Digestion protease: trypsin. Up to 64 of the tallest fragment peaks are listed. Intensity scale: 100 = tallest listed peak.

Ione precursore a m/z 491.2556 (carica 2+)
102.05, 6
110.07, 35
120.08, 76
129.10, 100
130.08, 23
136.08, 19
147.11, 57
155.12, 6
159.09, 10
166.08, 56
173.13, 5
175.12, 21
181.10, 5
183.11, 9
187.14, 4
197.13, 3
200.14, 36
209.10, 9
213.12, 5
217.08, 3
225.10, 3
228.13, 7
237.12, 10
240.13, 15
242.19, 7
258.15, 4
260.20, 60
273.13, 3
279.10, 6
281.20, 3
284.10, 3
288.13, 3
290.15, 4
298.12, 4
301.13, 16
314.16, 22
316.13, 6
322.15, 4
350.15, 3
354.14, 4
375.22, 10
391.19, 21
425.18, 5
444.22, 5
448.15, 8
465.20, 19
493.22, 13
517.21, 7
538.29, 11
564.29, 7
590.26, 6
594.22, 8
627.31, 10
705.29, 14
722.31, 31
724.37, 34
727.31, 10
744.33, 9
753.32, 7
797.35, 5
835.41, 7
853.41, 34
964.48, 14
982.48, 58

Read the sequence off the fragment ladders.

The precursor ion at m/z 491.2556 carries charge 2+, so its neutral mass is 980.497 Da.

Here is the y series, read from the C-terminus and starting from water plus a proton (19.018):
y1 147.11: +128.09 = K
y2 260.20: +113.09 = L/I
y3 375.22: +115.02 = D
y4 538.29: +163.07 = Y
y5 724.37: +186.08 = W
y6 853.41: +129.04 = E
MH+ minus the last y ion: 128.09 = K

b ladder, starting at 1.007 for a proton, read from the N-terminus:
b2 258.15: +257.14 = perhaps E + K, or R + T (order unknown)
b3 444.22: +186.07 = W
b5 722.31: +278.09 = perhaps D + Y, or F + M, or M + M(+15.99) (order unknown)
b6 835.41: +113.10 = L/I
Delta mass, final b ion to full peptide (MH+ minus water): 128.08 = K

The match is KEWYDIK (calculated mass 980.497 Da). These steps cannot tell L from I.

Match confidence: 0.99
Ions assigned:
m/z 129.10: y(1)-H2O
m/z 260.20: y(2)
m/z 147.11: y(1)
m/z 724.37: y(5)
m/z 853.41: y(6)
m/z 722.31: b(5)
m/z 136.08: imm. Y
m/z 240.13: b(2)-H2O
m/z 705.29: b(5)-NH3
m/z 538.29: y(4)
m/z 375.22: y(3)
m/z 594.22: int EWYD
m/z 835.41: b(6)
m/z 242.19: y(2)-H2O
m/z 590.26: b(4)-NH3
m/z 102.05: imm. E
m/z 444.22: b(3)
m/z 258.15: b(2)